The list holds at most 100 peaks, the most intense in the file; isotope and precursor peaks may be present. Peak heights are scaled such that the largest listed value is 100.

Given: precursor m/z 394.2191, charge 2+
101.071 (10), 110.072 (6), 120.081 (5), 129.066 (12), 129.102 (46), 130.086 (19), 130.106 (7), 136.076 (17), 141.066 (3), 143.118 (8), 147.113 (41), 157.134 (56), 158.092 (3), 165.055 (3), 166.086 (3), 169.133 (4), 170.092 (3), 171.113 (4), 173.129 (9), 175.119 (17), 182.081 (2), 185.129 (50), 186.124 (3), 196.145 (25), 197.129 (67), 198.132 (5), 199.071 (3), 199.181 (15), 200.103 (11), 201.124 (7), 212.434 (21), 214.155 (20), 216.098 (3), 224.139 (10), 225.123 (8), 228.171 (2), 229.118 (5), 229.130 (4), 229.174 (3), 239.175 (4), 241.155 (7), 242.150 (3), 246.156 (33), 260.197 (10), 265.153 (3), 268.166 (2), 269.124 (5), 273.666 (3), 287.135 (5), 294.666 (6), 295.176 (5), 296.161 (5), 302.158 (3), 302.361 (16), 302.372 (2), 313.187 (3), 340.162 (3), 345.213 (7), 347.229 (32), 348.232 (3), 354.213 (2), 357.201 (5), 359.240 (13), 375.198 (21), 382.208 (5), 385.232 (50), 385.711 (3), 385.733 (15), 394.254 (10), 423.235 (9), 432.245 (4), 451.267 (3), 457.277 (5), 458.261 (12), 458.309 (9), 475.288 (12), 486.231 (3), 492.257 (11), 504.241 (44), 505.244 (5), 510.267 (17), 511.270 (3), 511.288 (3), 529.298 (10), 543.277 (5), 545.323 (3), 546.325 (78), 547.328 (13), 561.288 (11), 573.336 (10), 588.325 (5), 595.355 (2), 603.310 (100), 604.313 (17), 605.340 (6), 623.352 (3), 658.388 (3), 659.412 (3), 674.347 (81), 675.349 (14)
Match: IAVEEAR - high
Theoretical neutral mass: 786.4236 Da | Precursor mass error: +0.1 ppm | Intensity explained: 34% | Bonds covered: 6 of 6 | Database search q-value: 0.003 | Protein's organism: Legionella pneumophila | Precursor neutral mass: 786.424 Da | Peptide ends: one end was not made by the enzyme
Fragment ions:
y1 175.119
y2 246.156
y3 375.198
y4 504.241
y5 603.310
y5²⁺ 302.158
y6 674.347
b2 185.129
y1-NH3 158.092
y2-NH3 229.130
y4-H2O 486.231
a2 157.134
y4+i 505.244
y5+i 604.313
y6+i 675.349

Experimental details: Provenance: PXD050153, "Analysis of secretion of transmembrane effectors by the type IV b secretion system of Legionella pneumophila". Sampled organism(s): Legionella pneumophila. The enzyme used for digestion was trypsin. Fragmentation: HCD; instrument: Q Exactive.